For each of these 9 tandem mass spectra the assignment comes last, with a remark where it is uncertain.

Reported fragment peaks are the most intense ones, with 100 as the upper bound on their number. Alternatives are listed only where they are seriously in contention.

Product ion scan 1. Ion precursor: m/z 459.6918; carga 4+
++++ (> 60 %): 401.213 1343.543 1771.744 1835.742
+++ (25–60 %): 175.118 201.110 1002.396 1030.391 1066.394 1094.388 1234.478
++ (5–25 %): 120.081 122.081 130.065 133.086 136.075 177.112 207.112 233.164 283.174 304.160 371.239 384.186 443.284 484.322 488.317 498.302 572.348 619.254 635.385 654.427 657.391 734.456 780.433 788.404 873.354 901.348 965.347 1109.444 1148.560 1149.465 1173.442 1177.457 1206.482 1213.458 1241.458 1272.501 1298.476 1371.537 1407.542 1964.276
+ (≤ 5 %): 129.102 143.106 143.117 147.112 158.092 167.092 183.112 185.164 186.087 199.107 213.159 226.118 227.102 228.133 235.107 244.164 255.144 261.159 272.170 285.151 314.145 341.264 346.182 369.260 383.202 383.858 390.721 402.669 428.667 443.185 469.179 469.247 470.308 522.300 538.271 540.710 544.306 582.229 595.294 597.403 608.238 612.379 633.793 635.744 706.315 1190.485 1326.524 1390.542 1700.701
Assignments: 401.213 y3; 1835.742 precursor; 201.110 y3^2; 1234.478 b11-CH4SO; 1030.391 b9-CH4SO; 1094.388 b9; 1066.394 a9; 175.118 y1; 1298.476 b11; 304.160 y2; 1177.457 b10-CH4SO; 120.081 Imm-F; 136.075 Imm-Y; 1371.537 b12-CH4SO; 384.186 y3-NH3; 207.112 a2; 1241.458 b10; 1213.458 a10; 158.092 y1-NH3; 383.202 y3-H2O; 235.107 b2; 595.294 y5; 538.271 y4; 1700.701 y14-CH4SO; 540.710 y9^2
Suggested sequence: AYLNFM[+15.9949]GNEFGHPER with a calcium ion in place of two protons (+37.947 Da) (unlocalised) [90%]

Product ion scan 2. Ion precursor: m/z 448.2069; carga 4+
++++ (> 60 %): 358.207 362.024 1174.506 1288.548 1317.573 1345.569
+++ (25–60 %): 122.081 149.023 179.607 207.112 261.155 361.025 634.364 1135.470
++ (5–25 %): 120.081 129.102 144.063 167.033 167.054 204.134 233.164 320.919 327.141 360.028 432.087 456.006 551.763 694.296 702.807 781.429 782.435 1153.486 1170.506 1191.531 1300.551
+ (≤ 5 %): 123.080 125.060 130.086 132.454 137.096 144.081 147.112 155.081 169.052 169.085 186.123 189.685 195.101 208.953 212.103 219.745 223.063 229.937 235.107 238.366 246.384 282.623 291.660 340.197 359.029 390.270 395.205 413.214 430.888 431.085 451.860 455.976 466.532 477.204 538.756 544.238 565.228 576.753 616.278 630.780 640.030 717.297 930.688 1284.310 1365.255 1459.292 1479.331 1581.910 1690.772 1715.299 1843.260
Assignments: 1174.506 b11; 358.207 y4; 1317.573 a13; 1288.548 b12; 1345.569 b13; 261.155 y3; 207.112 a2; 179.607 y4^2; 120.081 Imm-F; 204.134 y2; 129.102 y1-H2O; 340.197 y4-H2O; 147.112 y1; 235.107 b2; 565.228 y12^2; 212.103 PGG internal; 130.086 y1-NH3; 186.123 y2-H2O
Suggested sequence: SFAEILFGGVDNGSPGGK and a calcium ion in place of two protons (+37.947 Da), position not fixed by the fragments [90%]

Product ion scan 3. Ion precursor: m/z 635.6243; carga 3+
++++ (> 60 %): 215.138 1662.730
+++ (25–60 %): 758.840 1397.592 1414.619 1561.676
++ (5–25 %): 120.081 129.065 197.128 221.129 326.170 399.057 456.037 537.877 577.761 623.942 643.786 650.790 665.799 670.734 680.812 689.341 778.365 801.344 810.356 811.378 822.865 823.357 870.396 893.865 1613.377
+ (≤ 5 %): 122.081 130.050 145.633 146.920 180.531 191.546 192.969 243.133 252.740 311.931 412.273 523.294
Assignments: 1662.730 y14; 215.138 a2; 1414.619 y12; 1397.592 y12-NH3; 1561.676 y13; 689.341 y6; 870.396 b15-H2O^2; 823.357 y14-NH3^2; 650.790 y11^2; 326.170 b3-H2O; 822.865 y14-H2O^2; 120.081 Imm-F; 243.133 b2; 130.050 y1-H2O
Suggested sequence: EITFNFPTIDKLDGQE plus a calcium ion in place of two protons (+37.947 Da), site not determined [40%]

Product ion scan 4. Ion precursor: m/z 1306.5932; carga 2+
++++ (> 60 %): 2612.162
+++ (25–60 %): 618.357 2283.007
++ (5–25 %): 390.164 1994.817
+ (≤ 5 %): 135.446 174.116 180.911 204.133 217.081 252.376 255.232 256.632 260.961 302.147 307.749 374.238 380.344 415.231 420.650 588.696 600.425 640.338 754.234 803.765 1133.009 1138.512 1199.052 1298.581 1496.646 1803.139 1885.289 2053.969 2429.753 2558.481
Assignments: 2612.162 precursor; 2283.007 y21; 618.357 y6; 1994.817 b18; 390.164 PEY internal; 374.238 y4; 217.081 b2; 204.133 y2; 1138.512 y10; 1133.009 y21-H2O^2; 302.147 PFG internal; 415.231 PFGL internal
Suggested sequence: SEIPEYLNGEVAGDYGYDPFGLGK, carrying a sodium ion in place of a proton (+21.982 Da) at an undetermined site [40%]

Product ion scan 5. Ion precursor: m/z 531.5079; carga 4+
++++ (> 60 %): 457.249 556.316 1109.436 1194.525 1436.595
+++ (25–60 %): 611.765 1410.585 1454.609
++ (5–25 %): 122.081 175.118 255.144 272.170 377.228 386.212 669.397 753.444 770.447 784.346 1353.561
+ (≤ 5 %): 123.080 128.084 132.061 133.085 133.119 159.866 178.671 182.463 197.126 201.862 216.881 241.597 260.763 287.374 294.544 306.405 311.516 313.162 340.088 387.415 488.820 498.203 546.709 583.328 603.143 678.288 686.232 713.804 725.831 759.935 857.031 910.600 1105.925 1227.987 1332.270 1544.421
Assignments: 556.316 y5; 1436.595 b14-H2O; 457.249 y4; 1109.436 b11; 1454.609 b14; 770.447 y7; 272.170 y2; 386.212 y3; 255.144 y2-NH3; 1353.561 b13; 669.397 y6; 175.118 y1
Suggested sequence: AGELSAAEIDNLMTIVANPR with a calcium ion in place of two protons (+37.947 Da); the site is not settled [40%]

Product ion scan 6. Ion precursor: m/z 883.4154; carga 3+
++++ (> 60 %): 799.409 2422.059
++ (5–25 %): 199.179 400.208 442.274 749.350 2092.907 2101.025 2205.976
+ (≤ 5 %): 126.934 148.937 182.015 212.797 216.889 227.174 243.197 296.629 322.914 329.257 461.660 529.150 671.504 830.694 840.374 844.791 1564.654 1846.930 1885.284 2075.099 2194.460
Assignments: 2422.059 y21; 799.409 y7; 2205.976 y19; 199.179 a2; 2092.907 y18; 442.274 y4; 400.208 y7^2; 227.174 b2
Suggested sequence: LISELEELEGENEENVPMEPGIR and a sodium ion in place of a proton (+21.982 Da), position not fixed by the fragments [40%]

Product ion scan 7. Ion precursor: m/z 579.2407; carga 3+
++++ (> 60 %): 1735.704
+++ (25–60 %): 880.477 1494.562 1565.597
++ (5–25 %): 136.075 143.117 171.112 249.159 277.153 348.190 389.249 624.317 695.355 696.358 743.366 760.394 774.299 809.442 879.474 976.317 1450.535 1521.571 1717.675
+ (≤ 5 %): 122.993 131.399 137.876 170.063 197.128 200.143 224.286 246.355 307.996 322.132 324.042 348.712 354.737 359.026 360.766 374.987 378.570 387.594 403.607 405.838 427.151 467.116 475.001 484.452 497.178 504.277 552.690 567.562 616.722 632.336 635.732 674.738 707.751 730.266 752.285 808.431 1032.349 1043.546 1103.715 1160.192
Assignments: 1735.704 precursor; 1565.597 y13; 1494.562 y12; 976.317 b9; 143.117 a2; 774.299 y13-H2O^2; 171.112 b2; 348.190 LAY internal; 760.394 y6; 136.075 Imm-Y; 743.366 y6-NH3; 389.249 y3; 632.336 y5; 504.277 y4
Suggested sequence: GLAYDTSDDQQDITR + a calcium ion in place of two protons (+37.947 Da) (site open) [40%]

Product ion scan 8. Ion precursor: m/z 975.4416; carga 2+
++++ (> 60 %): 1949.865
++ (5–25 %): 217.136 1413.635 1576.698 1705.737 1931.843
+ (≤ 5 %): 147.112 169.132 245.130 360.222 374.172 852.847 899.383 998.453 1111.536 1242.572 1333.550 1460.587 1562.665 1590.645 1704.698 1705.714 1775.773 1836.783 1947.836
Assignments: 1949.865 precursor; 1576.698 y13; 1705.737 y14; 217.136 a2; 1413.635 y12; 245.130 b2; 1705.714 b14 isotope; 374.172 b3; 998.453 y8; 1836.783 y15; 147.112 y1; 1111.536 y9; 1590.645 b13; 1704.698 b14; 899.383 y7; 360.222 y3; 1242.572 y10; 1562.665 a13
Suggested sequence: LMEYGNMLVMEQENVK with a sodium ion in place of a proton (+21.982 Da); the site is not settled [90%]

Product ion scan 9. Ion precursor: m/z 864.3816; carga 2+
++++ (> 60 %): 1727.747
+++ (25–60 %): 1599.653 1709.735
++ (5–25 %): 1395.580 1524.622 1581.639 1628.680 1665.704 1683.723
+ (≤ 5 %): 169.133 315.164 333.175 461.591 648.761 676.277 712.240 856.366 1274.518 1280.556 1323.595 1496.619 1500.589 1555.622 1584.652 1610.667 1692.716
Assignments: 1727.747 precursor; 1395.580 b12; 1628.680 y14; 1581.639 b14; 1524.622 b13; 1280.556 b11; 1610.667 y14-H2O; 315.164 y3-H2O; 1496.619 a13; 712.240 y6; 1274.518 y11; 333.175 y3; 169.133 a2
Suggested sequence: VPAWATYVQPEDEGK with a calcium ion in place of two protons (+37.947 Da) (unlocalised) [90%]

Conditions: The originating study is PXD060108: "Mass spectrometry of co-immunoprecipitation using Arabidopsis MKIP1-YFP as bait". This one is from Arabidopsis thaliana. Digestion: trypsin. MS instrument: Q Exactive. Processing: isotope clusters collapsed and converted to charge 1; other peaks left as measured.